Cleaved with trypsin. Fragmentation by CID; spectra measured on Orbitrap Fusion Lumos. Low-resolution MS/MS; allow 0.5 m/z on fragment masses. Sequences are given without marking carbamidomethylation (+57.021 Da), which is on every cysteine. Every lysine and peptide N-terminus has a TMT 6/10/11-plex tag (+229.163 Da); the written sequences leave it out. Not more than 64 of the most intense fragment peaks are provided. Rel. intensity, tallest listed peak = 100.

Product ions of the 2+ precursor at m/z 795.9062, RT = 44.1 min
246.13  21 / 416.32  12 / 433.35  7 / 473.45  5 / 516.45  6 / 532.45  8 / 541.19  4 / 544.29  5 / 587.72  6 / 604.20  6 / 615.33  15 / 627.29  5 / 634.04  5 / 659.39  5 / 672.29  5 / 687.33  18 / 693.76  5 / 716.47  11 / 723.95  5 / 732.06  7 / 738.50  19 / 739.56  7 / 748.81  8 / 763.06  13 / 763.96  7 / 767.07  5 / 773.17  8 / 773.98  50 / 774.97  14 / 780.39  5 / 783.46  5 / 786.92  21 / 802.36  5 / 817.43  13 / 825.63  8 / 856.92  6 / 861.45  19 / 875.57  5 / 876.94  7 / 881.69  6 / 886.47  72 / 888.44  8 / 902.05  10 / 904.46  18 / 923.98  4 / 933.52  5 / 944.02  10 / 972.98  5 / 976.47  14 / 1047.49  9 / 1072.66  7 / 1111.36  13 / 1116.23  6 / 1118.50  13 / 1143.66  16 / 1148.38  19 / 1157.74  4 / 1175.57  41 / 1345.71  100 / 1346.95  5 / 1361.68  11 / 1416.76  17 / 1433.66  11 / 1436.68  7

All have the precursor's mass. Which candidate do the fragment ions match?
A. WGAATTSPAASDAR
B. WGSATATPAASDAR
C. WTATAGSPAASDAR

Answer: A
b and y ions with a match: 19 for A, 13 for B and 12 for C.

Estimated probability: 99%
Fragment ions: y2 246.13; b1 416.32; a3 516.45; b3 544.29; b4 615.33; y7 687.33; b5 716.47; p-H2O^2 786.92; b6 817.43; b7-H2O 886.47; b7 904.46; y10 976.47; y11 1047.49; b9 1072.66; y12 1118.50; b10 1143.66; y13 1175.57; b12 1345.71; b13 1416.76